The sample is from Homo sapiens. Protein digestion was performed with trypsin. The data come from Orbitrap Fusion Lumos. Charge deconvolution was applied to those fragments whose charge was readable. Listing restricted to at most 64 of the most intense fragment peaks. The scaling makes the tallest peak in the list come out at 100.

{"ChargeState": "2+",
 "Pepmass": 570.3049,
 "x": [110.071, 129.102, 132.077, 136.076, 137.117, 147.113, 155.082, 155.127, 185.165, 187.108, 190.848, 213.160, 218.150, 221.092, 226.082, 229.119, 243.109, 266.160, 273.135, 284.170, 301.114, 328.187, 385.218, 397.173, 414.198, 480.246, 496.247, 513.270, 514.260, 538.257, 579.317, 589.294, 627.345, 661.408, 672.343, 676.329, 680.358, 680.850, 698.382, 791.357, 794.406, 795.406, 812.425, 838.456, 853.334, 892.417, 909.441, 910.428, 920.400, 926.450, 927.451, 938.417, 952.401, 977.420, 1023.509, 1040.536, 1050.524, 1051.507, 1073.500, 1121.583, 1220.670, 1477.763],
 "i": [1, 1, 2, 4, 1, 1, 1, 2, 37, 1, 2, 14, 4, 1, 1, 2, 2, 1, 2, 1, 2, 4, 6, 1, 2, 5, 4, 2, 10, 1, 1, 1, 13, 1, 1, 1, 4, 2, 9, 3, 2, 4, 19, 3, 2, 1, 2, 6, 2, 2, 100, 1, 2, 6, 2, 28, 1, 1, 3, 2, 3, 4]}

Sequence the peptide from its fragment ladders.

The precursor m/z of 570.3049 at charge 2+ translates to a neutral mass of 1138.595 Da.

y-ion series, C-terminus onward, starting at 19.018 (water plus a proton):
y1 155.127: +136.109 = K(+8.01)
y2 284.170: +129.043 = E
y3 385.218: +101.048 = T
y4 514.260: +129.042 = E
y5 627.345: +113.085 = L/I
y6 698.382: +71.037 = A
y7 812.425: +114.043 = N
y8 927.451: +115.026 = D
y9 1040.536: +113.085 = L/I
MH+ exceeds the last y ion by 99.07, corresponding to V

b series, N-terminal end first, starting from the mass of a proton (1.007):
b2 213.160: +212.153 = possibly L/I + V (order not shown)
b3 328.187: +115.027 = D
b5 513.270: +185.083 = possibly A + N, or G + Q (order not shown)

The spectrum is assigned to VLDNAIETEK[Label:13C(6)15N(2)], calculated mass 1138.596 Da. Telling L from I takes more than these masses.

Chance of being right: 99%
Fragment assignments: 927.451 (y8), 185.165 (a2), 1040.536 (y9), 812.425 (y7), 213.160 (b2), 627.345 (y5), 514.260 (y4), 698.382 (y6), 385.218 (y3), 910.428 (y8-NH3), 496.247 (y4-H2O), 328.187 (b3), 795.406 (y7-NH3), 513.270 (b5), 414.198 (internal LDNA), 909.441 (y8-H2O), 301.114 (internal DNA), 1023.509 (y9-NH3), 229.119 (internal LD), 155.127 (y1), 137.117 (y1-H2O), 284.170 (y2), 266.160 (y2-H2O)